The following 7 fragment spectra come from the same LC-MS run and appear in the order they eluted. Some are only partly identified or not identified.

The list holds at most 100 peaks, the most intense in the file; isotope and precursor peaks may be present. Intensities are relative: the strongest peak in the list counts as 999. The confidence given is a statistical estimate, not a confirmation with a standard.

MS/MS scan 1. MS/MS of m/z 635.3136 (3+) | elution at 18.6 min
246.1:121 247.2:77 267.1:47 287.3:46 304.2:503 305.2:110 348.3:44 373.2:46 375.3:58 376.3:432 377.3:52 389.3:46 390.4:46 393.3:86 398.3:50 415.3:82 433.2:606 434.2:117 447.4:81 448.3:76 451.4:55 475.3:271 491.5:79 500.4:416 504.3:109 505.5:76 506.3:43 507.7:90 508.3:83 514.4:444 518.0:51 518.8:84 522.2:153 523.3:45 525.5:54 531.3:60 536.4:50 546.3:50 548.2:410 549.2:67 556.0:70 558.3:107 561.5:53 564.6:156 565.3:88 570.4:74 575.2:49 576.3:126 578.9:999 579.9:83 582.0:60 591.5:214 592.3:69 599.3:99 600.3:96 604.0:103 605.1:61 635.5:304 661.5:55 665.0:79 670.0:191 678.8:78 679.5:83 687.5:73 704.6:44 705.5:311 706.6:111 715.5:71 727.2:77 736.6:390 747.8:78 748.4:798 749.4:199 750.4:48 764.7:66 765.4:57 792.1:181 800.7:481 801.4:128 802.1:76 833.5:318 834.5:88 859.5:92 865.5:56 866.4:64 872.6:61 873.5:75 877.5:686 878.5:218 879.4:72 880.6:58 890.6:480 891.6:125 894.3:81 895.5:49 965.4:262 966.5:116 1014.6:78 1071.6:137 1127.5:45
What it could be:
1) (itraq8)-QDAENVAAPEAAEER, fair, 75%
2) other, speculative, 25%
Ion assignments: y11^2 at 578.9; b4 at 748.4; y3 at 433.2; y2 at 304.2; b13^2 at 800.7; b12^2 or y14^2 at 736.6; b4 isotope at 749.4; y13-H2O^2 at 670.0; b13-H2O^2 at 792.1; y10^2 at 522.2; y7 at 801.4; y3 isotope at 434.2; y4 at 504.3; y5-NH3 at 558.3; y3-H2O at 415.3; b7-H2O at 1014.6; b2-NH3 at 531.3; b14^2 at 865.5

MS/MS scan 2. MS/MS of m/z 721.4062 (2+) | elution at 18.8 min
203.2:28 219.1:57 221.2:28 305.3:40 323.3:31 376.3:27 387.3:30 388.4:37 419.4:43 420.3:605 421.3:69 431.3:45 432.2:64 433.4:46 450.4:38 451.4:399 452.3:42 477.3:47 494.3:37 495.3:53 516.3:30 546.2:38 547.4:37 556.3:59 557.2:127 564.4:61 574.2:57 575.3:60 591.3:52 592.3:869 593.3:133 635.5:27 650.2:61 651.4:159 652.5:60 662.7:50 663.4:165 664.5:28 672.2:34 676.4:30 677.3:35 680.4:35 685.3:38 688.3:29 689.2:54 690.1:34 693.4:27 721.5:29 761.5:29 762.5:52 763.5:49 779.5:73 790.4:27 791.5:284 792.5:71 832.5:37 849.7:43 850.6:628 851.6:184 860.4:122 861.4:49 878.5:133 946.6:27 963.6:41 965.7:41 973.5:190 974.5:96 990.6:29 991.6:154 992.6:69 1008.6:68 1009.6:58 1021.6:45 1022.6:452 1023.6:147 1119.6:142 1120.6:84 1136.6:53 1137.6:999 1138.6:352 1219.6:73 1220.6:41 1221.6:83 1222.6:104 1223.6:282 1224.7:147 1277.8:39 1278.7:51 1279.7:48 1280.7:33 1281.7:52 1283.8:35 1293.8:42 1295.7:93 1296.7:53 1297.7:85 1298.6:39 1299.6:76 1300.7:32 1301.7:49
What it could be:
1) (itraq8)-DGDAQSLK(itraq8), firm, 99%
Ion assignments: b3 at 592.3; y5 at 850.6; b1 at 420.3; y7 at 1022.6; y1 at 451.4; b5 at 791.5; b7-H2O at 973.5; y5 isotope at 851.6; b4 at 663.4; y3 at 651.4; b7 at 991.6; y7 isotope at 1023.6; b3 isotope at 593.3; b6 at 878.5; b6-H2O at 860.4; y4 at 779.5; b5 isotope at 792.5; b1 isotope at 421.3; b7 isotope at 992.6; y3 isotope at 652.5; b3-H2O at 574.2; y4-NH3 at 762.5; b2 at 477.3; y1 isotope at 452.3; a7 at 963.6; y6 at 965.7; y5-H2O at 832.5; y4-H2O at 761.5; b4 isotope at 664.5

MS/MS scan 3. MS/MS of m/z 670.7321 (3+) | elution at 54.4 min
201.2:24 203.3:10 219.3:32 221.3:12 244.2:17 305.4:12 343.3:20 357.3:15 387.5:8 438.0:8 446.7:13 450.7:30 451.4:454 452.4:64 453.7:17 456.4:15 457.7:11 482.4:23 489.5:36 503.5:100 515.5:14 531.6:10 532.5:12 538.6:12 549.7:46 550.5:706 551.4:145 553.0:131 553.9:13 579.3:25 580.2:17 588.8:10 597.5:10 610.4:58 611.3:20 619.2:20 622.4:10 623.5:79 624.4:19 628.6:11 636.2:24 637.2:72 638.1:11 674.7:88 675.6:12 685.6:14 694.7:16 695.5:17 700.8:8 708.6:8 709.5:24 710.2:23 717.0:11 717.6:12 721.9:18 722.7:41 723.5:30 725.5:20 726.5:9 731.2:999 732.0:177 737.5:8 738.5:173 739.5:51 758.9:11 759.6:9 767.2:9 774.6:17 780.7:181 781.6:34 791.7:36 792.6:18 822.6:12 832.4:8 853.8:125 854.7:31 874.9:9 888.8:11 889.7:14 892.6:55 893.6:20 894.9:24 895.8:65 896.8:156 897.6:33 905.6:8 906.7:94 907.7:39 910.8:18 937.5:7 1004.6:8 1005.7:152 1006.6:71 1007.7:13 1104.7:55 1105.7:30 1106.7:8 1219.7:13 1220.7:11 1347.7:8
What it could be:
1) (itraq8)-M(ox)ASPGIEVELLVK(itraq8), tentative, 55%
2) other, tentative, 45%
Ion assignments: b11^2 at 731.2; y2 at 550.5; y1 at 451.4; b12^2 at 780.7; y2 isotope at 551.4; b10^2 at 674.7; b7 at 1006.6; b3 at 610.4; b3 isotope at 611.3; b7 isotope at 1007.7

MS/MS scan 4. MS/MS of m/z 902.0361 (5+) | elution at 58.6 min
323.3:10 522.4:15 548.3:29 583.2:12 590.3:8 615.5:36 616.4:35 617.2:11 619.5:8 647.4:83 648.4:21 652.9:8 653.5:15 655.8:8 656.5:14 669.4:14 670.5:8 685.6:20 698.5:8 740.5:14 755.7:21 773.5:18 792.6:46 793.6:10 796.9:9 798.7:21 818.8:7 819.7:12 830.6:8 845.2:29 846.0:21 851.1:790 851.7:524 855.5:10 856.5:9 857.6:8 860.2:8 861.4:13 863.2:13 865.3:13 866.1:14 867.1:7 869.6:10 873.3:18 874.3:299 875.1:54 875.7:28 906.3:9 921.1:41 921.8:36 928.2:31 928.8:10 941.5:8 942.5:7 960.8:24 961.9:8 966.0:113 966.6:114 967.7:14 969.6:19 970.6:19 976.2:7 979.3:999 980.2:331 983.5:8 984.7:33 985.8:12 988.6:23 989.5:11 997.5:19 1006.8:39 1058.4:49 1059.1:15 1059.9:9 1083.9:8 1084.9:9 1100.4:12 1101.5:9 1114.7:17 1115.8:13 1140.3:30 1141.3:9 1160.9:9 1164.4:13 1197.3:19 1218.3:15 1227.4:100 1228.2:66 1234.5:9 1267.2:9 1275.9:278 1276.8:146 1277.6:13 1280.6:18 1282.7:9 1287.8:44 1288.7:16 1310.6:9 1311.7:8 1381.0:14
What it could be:
1) (itraq8)-ENVPEDSRPPTGYPLPPQIFNESQYRGDYDAFFEAR, firm, 99%
Ion assignments: b15^2 at 979.3; y21^3 at 851.1; b13^2 at 874.3; y21^2 at 1275.9; y20^2 at 1227.4; b3 at 647.4; b12^2 at 792.6; y23^3 at 921.1; y16^2 at 984.7; b18^2 at 1140.3; b2 at 548.3; b6 at 988.6; b3 isotope at 648.4; b6 isotope at 989.5

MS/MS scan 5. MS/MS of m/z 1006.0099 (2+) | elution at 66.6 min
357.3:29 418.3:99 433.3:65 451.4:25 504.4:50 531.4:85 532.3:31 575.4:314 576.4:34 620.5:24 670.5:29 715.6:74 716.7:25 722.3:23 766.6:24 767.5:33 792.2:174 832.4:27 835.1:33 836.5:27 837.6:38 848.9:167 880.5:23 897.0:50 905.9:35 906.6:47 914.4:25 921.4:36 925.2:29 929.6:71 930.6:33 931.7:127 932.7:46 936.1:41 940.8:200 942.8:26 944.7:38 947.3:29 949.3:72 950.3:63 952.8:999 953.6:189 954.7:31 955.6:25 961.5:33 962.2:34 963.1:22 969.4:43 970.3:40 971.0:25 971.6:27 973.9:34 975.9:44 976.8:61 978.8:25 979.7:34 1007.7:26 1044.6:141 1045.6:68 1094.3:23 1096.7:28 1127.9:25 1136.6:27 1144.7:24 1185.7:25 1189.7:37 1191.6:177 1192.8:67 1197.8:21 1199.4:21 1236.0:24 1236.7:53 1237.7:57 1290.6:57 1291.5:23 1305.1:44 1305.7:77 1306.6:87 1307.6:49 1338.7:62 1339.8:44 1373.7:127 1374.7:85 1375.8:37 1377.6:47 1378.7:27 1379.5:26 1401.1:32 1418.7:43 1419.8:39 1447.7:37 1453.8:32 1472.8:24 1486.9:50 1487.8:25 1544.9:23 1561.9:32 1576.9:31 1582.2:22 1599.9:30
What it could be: no peptide assigned

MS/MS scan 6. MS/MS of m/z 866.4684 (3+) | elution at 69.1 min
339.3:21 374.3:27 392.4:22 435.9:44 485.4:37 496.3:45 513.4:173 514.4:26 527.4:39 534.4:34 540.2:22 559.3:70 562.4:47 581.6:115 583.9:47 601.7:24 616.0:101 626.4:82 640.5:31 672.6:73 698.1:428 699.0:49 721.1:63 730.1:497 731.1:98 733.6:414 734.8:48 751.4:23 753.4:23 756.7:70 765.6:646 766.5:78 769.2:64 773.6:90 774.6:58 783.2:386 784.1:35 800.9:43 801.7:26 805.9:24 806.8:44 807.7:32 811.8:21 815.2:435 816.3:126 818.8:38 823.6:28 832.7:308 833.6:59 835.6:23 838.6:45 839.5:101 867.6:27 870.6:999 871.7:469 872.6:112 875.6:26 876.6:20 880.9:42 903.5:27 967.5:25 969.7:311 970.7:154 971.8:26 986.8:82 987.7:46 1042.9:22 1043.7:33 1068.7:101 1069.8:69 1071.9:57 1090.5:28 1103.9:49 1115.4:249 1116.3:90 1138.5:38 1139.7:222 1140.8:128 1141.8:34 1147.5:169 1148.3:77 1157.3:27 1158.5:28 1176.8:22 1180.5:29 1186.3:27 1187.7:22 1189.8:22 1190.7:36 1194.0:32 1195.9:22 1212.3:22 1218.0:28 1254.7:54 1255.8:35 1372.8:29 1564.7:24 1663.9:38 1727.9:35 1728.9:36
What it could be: not identified

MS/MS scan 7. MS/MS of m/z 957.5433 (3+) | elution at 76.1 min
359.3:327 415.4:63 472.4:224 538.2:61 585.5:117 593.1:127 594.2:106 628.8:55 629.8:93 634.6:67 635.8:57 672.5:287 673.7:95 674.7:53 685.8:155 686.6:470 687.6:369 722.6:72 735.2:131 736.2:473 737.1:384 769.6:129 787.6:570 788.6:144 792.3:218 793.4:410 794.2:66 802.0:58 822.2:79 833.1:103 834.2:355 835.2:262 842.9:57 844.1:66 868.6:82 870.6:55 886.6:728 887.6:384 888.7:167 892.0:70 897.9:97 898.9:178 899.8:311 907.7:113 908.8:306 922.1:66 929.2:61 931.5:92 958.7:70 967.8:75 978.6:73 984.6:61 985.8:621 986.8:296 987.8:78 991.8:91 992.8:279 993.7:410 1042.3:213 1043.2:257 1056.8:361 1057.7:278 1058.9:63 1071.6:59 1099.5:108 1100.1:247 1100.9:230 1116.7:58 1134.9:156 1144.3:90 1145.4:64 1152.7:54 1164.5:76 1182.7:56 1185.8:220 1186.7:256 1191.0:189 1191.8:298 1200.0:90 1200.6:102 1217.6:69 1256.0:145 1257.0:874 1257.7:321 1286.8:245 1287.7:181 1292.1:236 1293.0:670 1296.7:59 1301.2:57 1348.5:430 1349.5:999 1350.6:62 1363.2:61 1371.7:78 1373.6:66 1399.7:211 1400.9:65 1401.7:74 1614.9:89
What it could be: not identified

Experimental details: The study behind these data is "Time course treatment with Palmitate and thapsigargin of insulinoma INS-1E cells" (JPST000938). Source organism: Rattus rattus. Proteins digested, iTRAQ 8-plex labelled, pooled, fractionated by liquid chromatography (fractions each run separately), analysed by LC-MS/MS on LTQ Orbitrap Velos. Sample details: material: INS-1E insulinoma cells; strain: INS-1E. The enzyme used for digestion was trypsin. Mass spectrometer LTQ Orbitrap Velos, fragmentation CID. Fragment masses are of low resolution, good to about 0.5 m/z.